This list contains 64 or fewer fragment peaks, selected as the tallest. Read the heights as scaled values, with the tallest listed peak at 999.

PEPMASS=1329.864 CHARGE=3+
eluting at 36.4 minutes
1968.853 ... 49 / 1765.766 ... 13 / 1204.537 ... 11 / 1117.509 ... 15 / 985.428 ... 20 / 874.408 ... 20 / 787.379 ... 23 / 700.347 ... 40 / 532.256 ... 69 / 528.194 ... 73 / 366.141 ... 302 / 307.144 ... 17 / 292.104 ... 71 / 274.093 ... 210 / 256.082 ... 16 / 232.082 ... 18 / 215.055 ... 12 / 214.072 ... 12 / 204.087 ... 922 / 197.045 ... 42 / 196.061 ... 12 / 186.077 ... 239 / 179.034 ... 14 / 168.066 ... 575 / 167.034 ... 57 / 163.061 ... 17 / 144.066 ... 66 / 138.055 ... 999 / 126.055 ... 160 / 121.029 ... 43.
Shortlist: {"LSC(+57.02)NSSGWSSPAPQC(+57.02)K carrying about 2222 Da of N-glycan of unsettled composition": "90%"}
Fragment matches:
| m/z | ion |
|---|---|
| 307.144 | y2 |
| 532.256 | y4 |
| 700.347 | y6 |
| 787.379 | y7 |
| 874.408 | y8 |
| 1117.509 | y10 |
| 1204.537 | y11 |
| 138.055 | ox HexNAc fragment |
| 144.066 | ox HexNAc fragment |
| 168.066 | ox HexNAc-2H2O |
| 186.077 | ox HexNAc-H2O |
| 204.087 | ox HexNAc |
| 274.093 | ox NeuAc-H2O |
| 292.104 | ox NeuAc |
| 366.141 | ox HexHexNAc |
| 528.194 | ox Hex2HexNAc |
| 1765.766 | Y0 |
| 1968.853 | Y1 |

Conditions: Taxon: Equus caballus. Peptides were produced with trypsin as the protease. Acquisition was done on Q Exactive.